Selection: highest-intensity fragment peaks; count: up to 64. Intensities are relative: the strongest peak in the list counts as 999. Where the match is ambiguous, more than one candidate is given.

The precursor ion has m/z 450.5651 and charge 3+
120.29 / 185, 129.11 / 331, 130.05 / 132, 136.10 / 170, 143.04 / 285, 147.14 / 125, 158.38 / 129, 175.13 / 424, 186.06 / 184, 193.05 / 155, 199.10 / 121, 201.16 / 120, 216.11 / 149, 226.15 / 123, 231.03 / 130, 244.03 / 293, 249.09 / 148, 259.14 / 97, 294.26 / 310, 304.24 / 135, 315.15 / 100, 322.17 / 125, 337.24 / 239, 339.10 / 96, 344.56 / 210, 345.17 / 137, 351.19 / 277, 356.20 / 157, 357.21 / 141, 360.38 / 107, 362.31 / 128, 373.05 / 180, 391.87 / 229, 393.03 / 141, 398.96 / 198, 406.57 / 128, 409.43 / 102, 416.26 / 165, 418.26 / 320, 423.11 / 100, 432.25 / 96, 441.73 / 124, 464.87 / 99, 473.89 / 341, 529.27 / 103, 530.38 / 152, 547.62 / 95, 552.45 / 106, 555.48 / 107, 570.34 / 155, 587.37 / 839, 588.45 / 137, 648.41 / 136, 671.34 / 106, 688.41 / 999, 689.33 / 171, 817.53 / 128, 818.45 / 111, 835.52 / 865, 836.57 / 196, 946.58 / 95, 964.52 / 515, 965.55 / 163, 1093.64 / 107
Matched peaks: y1 175.13 | y3 416.26 | y4 530.38 | y5 587.37 | y5++ 294.26 | y6 688.41 | y6++ 345.17 | y7 835.52 | y7++ 418.26 | y8 964.52 | y9 1093.64 | y9++ 547.62 | b2 143.04 | b3++ 129.11 | y5-NH3 570.34 | y6-NH3 671.34 | y8-H2O++ 473.89 | y6 13C 689.33 | y7 13C 836.57 | y8 13C 965.55
First choice: AANEEFTGNLKR
Estimated probability: 99%
Mods: none; Bonds covered: 9 of 11; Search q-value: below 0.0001; Precursor neutral mass: 1348.673 Da; Residues the ladder does not order: L10-K11

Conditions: The sample was sourced from Arabidopsis thaliana. Sample details: treatment: CLE45 peptide; material: roots; dose: 20 nM; time: 3 h treatment; extract: anti-GFP immunoprecipitate, gel lane 15-250 kDa. Digestion of the proteins employed trypsin. Source instrument: Orbitrap Fusion. Expect fragment mass errors of up to 0.5 m/z.